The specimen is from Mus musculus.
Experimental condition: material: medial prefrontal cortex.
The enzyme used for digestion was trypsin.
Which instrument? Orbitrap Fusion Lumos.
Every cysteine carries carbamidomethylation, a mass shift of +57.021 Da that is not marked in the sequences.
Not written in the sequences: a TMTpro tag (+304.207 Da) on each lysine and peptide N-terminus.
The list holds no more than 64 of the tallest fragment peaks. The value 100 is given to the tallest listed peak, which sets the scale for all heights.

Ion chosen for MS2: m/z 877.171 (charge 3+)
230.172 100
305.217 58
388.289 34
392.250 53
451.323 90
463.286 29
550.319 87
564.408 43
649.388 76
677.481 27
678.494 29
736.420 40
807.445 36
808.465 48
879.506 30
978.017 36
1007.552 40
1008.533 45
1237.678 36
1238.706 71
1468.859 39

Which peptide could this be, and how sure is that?
SASVSAAEPEDKGDIIK
Chance of being right: 99%

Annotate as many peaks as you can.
[(305.22, "intact tag"), (392.25, "b1+"), (451.32, "y1+"), (463.29, "b2+"), (550.32, "b3+"), (564.41, "y2+"), (649.39, "b4+"), (736.42, "b5+")]

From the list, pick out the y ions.
y1 and y2.

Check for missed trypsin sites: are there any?
1 found, after K12.